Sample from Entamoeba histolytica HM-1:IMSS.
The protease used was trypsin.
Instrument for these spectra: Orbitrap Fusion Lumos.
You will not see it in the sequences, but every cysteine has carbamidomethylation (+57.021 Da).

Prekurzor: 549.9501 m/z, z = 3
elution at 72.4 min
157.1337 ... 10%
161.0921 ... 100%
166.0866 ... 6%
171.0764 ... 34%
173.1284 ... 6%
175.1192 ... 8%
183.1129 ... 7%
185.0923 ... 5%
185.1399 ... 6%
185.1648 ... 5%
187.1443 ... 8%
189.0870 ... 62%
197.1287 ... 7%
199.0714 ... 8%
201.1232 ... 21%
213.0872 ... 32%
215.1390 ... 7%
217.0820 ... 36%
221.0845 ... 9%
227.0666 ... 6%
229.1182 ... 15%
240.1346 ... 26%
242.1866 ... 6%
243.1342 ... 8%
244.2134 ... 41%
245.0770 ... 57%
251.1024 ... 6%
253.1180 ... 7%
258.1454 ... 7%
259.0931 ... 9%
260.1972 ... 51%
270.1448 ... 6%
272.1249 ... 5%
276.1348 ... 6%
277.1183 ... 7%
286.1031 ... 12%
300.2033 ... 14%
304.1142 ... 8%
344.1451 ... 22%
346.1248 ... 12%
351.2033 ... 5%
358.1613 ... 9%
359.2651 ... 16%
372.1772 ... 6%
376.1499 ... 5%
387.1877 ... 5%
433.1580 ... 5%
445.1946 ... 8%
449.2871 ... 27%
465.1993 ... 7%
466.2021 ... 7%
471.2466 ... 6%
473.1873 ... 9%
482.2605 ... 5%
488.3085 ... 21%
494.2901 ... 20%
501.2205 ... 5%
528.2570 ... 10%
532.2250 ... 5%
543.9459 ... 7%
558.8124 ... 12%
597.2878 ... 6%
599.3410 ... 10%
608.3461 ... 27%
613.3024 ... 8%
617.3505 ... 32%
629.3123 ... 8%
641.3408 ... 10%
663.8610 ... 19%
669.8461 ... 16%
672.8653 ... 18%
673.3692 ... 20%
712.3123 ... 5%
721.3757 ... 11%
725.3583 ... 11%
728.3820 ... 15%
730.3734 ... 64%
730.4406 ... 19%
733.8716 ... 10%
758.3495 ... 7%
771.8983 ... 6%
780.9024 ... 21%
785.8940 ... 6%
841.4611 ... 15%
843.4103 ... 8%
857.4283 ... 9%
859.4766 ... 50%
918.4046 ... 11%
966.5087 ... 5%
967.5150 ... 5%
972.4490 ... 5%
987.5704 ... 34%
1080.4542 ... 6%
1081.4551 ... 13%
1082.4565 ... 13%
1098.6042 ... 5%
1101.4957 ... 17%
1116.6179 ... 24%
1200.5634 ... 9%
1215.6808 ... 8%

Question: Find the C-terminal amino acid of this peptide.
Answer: K, that is, lysine.

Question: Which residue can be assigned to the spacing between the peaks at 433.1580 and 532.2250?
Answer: A gap of 99.0670 fits valine (V), residue mass 99.0684.

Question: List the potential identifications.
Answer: STDEVEKEIEEVIK, 0.99

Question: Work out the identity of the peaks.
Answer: [(161.09, "a2"), (730.37, "y12²⁺"), (189.09, "b2"), (245.08, "internal DE"), (260.20, "y2"), (859.48, "y7"), (217.08, "internal TD"), (171.08, "b2-H2O"), (987.57, "y8"), (617.35, "y5"), (608.35, "y10²⁺"), (240.13, "internal EK-H2O"), (1116.62, "y9"), (344.15, "internal DEV"), (780.90, "y13²⁺"), (488.31, "y4"), (201.12, "internal EV-CO"), (673.37, "y11²⁺+i"), (494.29, "y8²⁺"), (663.86, "y11-H2O²⁺"), (730.44, "y6"), (672.87, "y11²⁺"), (359.27, "y3"), (841.46, "y7-H2O"), (229.12, "internal EV"), (346.12, "internal TDE"), (286.10, "b3-H2O"), (558.81, "y9²⁺"), (918.40, "b8"), (721.38, "y12-H2O²⁺"), (599.34, "y5-H2O"), (358.16, "internal EVE"), (259.09, "internal EE"), (473.19, "internal DEVE"), (304.11, "b3"), (199.07, "internal TD-H2O"), (243.13, "internal EI"), (445.19, "internal TDEV"), (1215.68, "y10"), (543.95, "precursor-H2O³⁺"), (258.15, "internal EK"), (215.14, "internal EI-CO"), (227.07, "internal DE-H2O"), (471.25, "internal IEEV"), (771.90, "y13-H2O²⁺"), (372.18, "internal EIE"), (242.19, "y2-H2O"), (501.22, "internal EIEE"), (532.23, "b5"), (433.16, "b4"), (387.19, "internal EKE"), (1098.60, "y9-H2O")]

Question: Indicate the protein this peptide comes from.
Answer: Uncharacterized protein (EHI_199150, C4LWW0), residues 13 to 26.